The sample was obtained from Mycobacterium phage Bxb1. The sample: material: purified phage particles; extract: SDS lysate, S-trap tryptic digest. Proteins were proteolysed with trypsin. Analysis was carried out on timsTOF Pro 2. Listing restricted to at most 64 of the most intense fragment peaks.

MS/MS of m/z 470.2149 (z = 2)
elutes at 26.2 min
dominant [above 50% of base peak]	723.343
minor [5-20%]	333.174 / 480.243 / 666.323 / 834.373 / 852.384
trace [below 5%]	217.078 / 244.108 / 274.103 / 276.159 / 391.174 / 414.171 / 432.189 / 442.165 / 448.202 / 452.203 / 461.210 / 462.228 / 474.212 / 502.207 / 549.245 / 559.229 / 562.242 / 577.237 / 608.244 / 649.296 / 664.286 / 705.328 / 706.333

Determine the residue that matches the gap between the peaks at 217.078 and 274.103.
The peaks are 57.025 apart, matching glycine (G) with residue mass 57.021.

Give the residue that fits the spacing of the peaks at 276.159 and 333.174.
Gap of 57.015 observed, consistent with residue mass 57.021 for glycine (G).

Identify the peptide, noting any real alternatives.
SEGWFGEK
Reliability: 99%

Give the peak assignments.
276.159 is y2 | 333.174 is y3 | 480.243 is y4 | 666.323 is y5 | 723.343 is y6 | 852.384 is y7 | 217.078 is b2 | 274.103 is b3 | 462.228 is y4-H2O | 649.296 is y5-NH3 | 705.328 is y6-H2O | 834.373 is y7-H2O | 442.165 is b4-H2O | 461.210 is p-H2O++ | 244.108 is int GW | 391.174 is int GWF